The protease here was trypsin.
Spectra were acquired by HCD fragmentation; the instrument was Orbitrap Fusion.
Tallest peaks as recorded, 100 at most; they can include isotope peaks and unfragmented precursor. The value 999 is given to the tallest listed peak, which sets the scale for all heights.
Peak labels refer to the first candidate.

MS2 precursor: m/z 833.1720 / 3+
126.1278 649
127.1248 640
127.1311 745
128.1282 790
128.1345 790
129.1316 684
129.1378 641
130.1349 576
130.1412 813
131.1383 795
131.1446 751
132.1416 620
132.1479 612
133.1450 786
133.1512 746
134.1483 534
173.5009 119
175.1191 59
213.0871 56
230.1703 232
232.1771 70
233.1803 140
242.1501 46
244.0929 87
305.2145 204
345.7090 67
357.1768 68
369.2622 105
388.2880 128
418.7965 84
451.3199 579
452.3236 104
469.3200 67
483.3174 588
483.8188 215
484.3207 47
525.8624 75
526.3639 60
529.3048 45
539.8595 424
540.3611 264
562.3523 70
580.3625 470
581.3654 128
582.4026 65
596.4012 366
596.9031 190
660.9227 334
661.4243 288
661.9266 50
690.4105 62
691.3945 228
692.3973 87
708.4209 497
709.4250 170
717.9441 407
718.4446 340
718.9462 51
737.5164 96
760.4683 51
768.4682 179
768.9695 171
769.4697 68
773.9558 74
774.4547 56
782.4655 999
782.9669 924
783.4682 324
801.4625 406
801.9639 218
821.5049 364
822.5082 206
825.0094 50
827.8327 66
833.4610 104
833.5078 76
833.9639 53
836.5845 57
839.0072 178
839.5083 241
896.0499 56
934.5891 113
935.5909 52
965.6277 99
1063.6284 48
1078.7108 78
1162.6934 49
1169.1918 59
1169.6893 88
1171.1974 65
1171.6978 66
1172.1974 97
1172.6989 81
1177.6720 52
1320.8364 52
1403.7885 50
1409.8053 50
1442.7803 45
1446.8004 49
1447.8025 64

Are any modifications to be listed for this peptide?
Yes. Reportable: a TMTpro tag on the N-terminus, a TMTpro tag on K1 and a TMTpro tag on K13.

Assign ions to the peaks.
y1 +K(+304.21) 451.3199 | y2 +E 580.3625 | y3 +Q 708.4209 | y4 +I 821.5049 | y5 +I 934.5891 | y6 +E 1063.6284 | y7 +N 1177.6720 | b1 +(+304.21)-K(+304.21) 737.5164 | b1++ 369.2622 | b2 +V 836.5845 | b2++ 418.7965 | b3 +E 965.6277 | b3++ 483.3174 | b4 +I 1078.7108 | b4++ 539.8595 | b5++ +L 596.4012 | b6 +E 1320.8364 | b6++ 660.9227 | b7++ +N 717.9441 | b8++ +E 782.4655 | b9++ +I 839.0072 | y2-H2O 562.3523 | y3-H2O 690.4105 | y3-NH3 691.3945 | y3-H2O++ 345.7090 | b8-NH3++ 773.9558 | internal-IQ 242.1501 | internal-EN 244.0929 | internal-LEN 357.1768 | whole tag 305.2145 | tag reporter 126.1278 | tag reporter 127.1248 | tag reporter 127.1311 | tag reporter 128.1282 | tag reporter 128.1345 | tag reporter 129.1316 | tag reporter 129.1378 | tag reporter 130.1349 | tag reporter 130.1412 | tag reporter 131.1383 | tag reporter 131.1446 | tag reporter 132.1416 | tag reporter 132.1479 | tag reporter 133.1450 | tag reporter 133.1512 | tag reporter 134.1483 | y1 13C 452.3236 | b3++ 13C 483.8188 | b3++ 13C2 484.3207 | b4++ 13C 540.3611 | y2 13C 581.3654 | b5++ 13C 596.9031 | b6++ 13C 661.4243 | b6++ 13C2 661.9266 | y3-NH3 13C 692.3973 | y3 13C 709.4250 | b7++ 13C 718.4446 | b7++ 13C2 718.9462 | b8-NH3++ 13C 774.4547 | b8++ 13C 782.9669 | b8++ 13C2 783.4682 | y4 13C 822.5082 | b9++ 13C 839.5083 | y5 13C 935.5909

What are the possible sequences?
(+304.21)-K(+304.21)VEILENEIIQEK(+304.21) (confident, 99%)

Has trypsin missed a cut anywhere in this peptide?
Yes, 1: after K1.

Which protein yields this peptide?
Coiled coil domain containing 88A (Ccdc88a, A0ABK0LW68), residues 506 to 518.